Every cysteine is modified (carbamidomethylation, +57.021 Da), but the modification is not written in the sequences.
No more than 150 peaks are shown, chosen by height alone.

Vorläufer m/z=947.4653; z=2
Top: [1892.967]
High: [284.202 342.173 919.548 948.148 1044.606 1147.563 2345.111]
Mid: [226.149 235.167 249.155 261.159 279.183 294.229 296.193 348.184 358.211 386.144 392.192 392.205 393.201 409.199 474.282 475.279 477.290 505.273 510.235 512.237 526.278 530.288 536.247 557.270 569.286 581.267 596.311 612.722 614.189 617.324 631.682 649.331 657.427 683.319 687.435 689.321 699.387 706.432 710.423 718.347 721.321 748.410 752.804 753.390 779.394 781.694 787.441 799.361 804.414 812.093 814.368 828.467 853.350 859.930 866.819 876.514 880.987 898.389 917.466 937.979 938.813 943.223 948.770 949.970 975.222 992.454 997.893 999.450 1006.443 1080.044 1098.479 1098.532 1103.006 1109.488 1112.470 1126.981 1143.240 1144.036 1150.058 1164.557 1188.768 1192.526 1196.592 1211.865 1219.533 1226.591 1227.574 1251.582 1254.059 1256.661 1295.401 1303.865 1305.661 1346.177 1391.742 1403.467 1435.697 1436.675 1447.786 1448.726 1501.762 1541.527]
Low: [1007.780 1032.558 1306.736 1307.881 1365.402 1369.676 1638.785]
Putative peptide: FLMLYQVTEAYEQMK, fairly confident
Modified residues: none | Formula: C87H132N18O25S2 | Cleavages seen: 7 of 14 | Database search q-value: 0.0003 | Source protein: Inactive ubiquitin thioesterase OTULINL (Otulinl, Q3TVP5) | Residues: 242-256
Ion assignments: 898.389 is y7, 999.450 is y8, 1098.532 is y9, 1226.591 is y10, 261.159 is b2, 392.205 is b3, 1196.592 is b10, 779.394 is b6-17

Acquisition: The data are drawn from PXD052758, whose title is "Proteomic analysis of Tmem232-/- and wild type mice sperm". Organism of origin: Mus musculus. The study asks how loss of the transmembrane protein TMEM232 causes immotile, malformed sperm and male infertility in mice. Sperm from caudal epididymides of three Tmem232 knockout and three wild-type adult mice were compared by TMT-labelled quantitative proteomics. Protease for the digest: trypsin. Mass spectrometer used: timsTOF Pro. Fragment m/z values are singly charged equivalents where a charge could be assigned, and as recorded otherwise.